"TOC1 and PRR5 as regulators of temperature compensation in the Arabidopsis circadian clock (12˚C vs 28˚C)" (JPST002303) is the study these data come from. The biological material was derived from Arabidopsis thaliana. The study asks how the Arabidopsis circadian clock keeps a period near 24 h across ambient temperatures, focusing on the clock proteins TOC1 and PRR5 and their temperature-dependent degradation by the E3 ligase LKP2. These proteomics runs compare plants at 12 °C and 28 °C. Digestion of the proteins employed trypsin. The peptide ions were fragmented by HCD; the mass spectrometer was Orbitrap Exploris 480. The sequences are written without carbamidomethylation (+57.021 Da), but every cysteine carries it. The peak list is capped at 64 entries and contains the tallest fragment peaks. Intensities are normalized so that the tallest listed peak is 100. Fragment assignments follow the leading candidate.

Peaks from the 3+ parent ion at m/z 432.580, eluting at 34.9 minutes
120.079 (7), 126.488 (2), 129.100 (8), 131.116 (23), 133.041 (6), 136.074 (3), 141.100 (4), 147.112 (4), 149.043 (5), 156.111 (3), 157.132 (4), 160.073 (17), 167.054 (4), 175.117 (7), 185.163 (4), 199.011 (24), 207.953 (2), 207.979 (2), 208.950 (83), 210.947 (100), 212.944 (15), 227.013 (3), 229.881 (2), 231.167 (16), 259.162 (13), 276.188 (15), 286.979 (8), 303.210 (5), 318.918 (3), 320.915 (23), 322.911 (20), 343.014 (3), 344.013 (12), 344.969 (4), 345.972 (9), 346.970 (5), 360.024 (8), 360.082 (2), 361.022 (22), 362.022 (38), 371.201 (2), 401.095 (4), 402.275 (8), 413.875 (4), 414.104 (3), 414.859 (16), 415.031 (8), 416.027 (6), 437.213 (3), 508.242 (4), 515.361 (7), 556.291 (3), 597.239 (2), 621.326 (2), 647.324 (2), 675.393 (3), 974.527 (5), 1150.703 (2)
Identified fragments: [(175.117, "y1"), (303.210, "y2"), (402.275, "y3"), (515.361, "y4"), (675.393, "y5"), (974.527, "y8"), (556.291, "y9^2"), (371.201, "y9^3"), (437.213, "b4"), (508.242, "b5"), (621.326, "b6"), (157.132, "a2"), (133.041, "imm C(cam)")]
Proposed sequence: ALHDALCIVKR - 0.90
PTMs: only the fixed ones | Calculated monoisotopic mass: 1294.7180 Da | Bond coverage: 9 of 10 | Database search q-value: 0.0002 | Observed mass: 1294.718 Da | Order not fixed by the main ion series: A1-L2